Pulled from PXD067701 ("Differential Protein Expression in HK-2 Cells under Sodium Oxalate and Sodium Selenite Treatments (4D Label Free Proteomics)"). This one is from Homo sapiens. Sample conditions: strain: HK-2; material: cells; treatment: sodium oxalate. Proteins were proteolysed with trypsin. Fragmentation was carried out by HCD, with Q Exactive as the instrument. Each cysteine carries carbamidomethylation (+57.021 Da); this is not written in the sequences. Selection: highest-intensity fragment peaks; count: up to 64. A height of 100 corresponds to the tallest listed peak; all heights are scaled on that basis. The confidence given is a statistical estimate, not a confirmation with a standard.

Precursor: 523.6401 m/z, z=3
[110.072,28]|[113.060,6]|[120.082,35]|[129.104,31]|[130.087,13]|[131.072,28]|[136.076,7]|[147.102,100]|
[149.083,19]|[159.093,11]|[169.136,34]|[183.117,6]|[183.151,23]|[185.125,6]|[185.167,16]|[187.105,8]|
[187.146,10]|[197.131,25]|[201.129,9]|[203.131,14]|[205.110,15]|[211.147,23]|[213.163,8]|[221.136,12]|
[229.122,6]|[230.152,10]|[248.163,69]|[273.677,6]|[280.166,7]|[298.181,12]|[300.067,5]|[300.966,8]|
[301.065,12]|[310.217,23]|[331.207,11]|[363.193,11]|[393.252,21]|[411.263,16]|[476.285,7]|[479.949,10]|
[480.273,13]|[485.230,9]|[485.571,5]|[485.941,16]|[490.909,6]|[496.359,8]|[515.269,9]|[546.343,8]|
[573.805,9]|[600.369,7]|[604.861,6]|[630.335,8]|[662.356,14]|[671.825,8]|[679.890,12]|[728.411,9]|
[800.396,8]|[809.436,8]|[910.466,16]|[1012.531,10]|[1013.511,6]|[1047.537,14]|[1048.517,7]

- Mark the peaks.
  - y2+, 248.163
- y3+, 363.193
- y4+, 476.285
- y5+, 662.356
- y6+, 809.436
- y7+, 910.466
- y8+, 1047.537
- y9++, 573.805
- y11++, 679.890
- y12++, 728.411
- y12+++, 485.941
- b2+, 211.147
- b3+, 310.217
- y1-H2O+, 129.104
- y1-NH3+, 130.087
- y2-H2O+, 230.152
- y8-H2O++, 515.269
- a2+, 183.151
- internal-PVLVH, 546.343
- H immonium, 110.072
- F immonium, 120.082
- W immonium, 159.093

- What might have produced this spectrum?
  LPVLVHTFWIDTK
Chance of being right: 99%